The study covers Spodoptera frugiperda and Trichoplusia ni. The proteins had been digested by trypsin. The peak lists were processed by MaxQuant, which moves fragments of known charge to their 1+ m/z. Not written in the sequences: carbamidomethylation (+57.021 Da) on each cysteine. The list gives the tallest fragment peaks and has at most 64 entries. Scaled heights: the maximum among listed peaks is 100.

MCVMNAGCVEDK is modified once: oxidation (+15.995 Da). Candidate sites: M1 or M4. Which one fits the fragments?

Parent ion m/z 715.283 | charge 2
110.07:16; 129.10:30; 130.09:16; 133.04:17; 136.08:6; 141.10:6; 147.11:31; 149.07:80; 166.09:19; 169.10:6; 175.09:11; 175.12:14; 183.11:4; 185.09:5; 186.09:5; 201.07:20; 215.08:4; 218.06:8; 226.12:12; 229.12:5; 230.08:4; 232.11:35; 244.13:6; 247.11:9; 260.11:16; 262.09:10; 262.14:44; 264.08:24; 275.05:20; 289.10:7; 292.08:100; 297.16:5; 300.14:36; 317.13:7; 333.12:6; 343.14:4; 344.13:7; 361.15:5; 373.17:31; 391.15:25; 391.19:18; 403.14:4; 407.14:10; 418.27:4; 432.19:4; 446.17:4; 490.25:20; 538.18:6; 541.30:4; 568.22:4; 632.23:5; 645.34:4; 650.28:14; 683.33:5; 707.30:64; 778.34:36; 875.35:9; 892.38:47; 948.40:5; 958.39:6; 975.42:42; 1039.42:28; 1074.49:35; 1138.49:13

What is seen for b(2) at 292.08, b(3) at 391.15 and y(9) at 1039.42 fits M4 and does not fit M1. The position is M4, as in MCVM(ox)NAGCVEDK.

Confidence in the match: 0.99
Peaks accounted for:
b(2): 292.08
y(6): 707.30
y(8): 892.38
y(2): 262.14
y(9)-CH4SO: 975.42
y(7): 778.34
y(10)-CH4SO: 1074.49
int CV-CO: 232.11
y(3)-H2O: 373.17
y(1): 147.11
y(1)-H2O: 129.10
y(9): 1039.42
b(3): 391.15
a(2): 264.08
y(4): 490.25
y(3): 391.19
imm. C(cam): 133.04
y(1)-NH3: 130.09
int CV: 260.11
y(5): 650.28
y(10): 1138.49
int CVM(ox): 407.14
int M(ox)N: 262.09
y(8)-NH3: 875.35
int VM(ox): 247.11
int GC: 218.06
int GCV: 317.13
int AGC: 289.10
int M(ox)NA: 333.12
b(4): 538.18
y(2)-H2O: 244.13
int VM(ox)N: 361.15
int NA: 186.09
int VE: 229.12
int GCVE: 446.17
int NAGC: 403.14
int VM(ox)NA: 432.19